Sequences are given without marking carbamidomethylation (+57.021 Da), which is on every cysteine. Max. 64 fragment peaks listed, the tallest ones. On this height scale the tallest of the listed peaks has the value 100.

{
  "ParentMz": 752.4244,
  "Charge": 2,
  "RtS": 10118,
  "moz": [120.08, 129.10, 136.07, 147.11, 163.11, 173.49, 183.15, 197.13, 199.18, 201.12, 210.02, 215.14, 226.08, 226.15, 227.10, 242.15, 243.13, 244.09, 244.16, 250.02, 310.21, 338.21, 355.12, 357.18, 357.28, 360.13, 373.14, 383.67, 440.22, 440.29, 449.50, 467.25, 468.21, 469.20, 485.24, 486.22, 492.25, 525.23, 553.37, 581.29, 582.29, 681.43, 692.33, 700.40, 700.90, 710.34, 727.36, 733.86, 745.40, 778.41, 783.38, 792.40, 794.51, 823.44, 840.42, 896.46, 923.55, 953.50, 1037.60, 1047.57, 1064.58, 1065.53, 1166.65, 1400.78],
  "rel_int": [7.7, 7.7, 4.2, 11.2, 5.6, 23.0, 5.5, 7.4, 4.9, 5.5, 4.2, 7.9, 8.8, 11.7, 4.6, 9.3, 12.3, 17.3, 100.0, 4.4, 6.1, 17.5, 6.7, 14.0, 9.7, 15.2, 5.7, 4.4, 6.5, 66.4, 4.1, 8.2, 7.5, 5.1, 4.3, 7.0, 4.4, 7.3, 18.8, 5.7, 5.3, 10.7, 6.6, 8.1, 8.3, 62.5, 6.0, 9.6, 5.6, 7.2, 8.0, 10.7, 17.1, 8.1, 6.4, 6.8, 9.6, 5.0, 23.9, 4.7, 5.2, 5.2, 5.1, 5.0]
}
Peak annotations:
147.11 → y1 +K
244.16 → y2 +P
440.29 → y4 +PV
553.37 → y5 +I
681.43 → y6 +Q
794.51 → y7 +L
923.55 → y8 +E
1037.60 → y9 +N
1166.65 → y10 +E
338.21 → b3 +(-17.03)-QIL
467.25 → b4 +E
581.29 → b5 +N
710.34 → b6 +E
1064.58 → b9 +LQI
129.10 → y1-H2O
226.15 → y2-H2O
692.33 → b6-H2O
197.13 → a2
310.21 → a3
215.14 → LE-CO internal
226.08 → EN-H2O internal
242.15 → LQ internal
243.13 → LE internal
244.09 → EN internal
355.12 → ENE-H2O internal
357.18 → LEN internal
373.14 → ENE internal
485.24 → NELQ internal
486.22 → LENE internal
Ranked matches:
1) (-17.03)-QILENELQIPVPK (prob. 0.99)
Elemental formula: C69H114N16O21
Theoretical neutral mass: 1502.8344 Da
Mass error: -0.1 ppm
Bonds covered: 9 of 12
Order not fixed by the main ion series: Q1-L3, P10-V11

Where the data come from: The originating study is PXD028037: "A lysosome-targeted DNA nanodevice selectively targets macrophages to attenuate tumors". The sample derives from Mus musculus. The proteins underwent trypsin digestion. Setup: Orbitrap Fusion Lumos, HCD.